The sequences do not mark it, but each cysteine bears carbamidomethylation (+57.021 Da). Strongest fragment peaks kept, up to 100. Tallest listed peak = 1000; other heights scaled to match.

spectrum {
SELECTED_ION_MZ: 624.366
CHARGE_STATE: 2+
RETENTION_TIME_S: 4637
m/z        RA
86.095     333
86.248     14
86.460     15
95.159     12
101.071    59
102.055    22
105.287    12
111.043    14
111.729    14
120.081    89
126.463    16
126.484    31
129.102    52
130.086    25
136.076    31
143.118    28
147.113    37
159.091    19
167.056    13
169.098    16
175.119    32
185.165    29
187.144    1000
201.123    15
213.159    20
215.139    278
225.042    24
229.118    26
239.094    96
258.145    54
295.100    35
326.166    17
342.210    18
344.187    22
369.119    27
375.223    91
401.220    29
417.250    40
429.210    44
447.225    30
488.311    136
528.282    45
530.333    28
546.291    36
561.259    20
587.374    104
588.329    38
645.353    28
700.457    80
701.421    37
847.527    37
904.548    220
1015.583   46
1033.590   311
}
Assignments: {"147.113": "y1", "375.223": "y3", "488.311": "y4", "587.374": "y5", "700.457": "y6", "847.527": "y7", "904.548": "y8", "1033.590": "y9", "215.139": "b2", "129.102": "y1-H2O", "130.086": "y1-NH3", "258.145": "y2-H2O", "1015.583": "y9-H2O", "326.166": "b3-H2O", "187.144": "a2", "185.165": "IV-CO internal", "201.123": "VE-CO internal", "213.159": "IV internal", "229.118": "VE internal", "417.250": "GFIV internal", "447.225": "LEGF internal", "86.095": "imm(L/I)", "102.055": "imm(E)", "120.081": "imm(F)"}
First choice: TLEGFIVLVEK
Estimated probability: 99%
PTMs: none
Theoretical neutral mass: 1246.7173 Da
Explained intensity: 78%
Bond coverage: 8 of 10
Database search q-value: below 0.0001
Organism: Sordaria macrospora
Measured neutral mass: 1246.717 Da

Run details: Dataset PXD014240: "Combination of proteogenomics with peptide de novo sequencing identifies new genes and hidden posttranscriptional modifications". The sample is from Sordaria macrospora. Conditions of this sample: strain: R19027 (wild type); genotype: wild type; genome: PRJNA391581; material: mycelium; time: 7 days; medium: BMM liquid medium; method: trypsin digestion, pH 8. The enzyme used for digestion was trypsin.